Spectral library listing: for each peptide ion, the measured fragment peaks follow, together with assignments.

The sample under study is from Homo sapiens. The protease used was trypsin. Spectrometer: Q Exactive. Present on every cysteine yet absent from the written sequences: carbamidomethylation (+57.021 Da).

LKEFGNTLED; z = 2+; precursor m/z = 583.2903
102.055 <29> "immonium E"
110.072 <11>
120.081 <25> "immonium F"
129.102 <63>
130.066 <4>
134.045 <42> "y1"
136.076 <4>
147.113 <8>
170.060 <4>
175.119 <14>
183.150 <9>
187.144 <8> "int. TL-28"
211.143 <4>
215.139 <11> "int. TL"
216.123 <4>
217.569 <23>
217.595 <9>
227.066 <11>
242.186 <10> "b2"
243.134 <12> "int. LE"
245.076 <100> "y2-18"
262.119 <58>
263.087 <14> "y2"
288.203 <4>
371.230 <10> "b3"
416.206 <11>
438.255 <4>
531.219 <4>
620.847 <7>
621.265 <10>
662.308 <4>
689.359 <4> "b6"
734.398 <29>
772.395 <14> "b7-18"
773.385 <5> "b7-17"
790.407 <17> "b7"
831.410 <5>
885.485 <4> "b8-18"
886.475 <8>
903.490 <15> "b8"
Reliability: 98%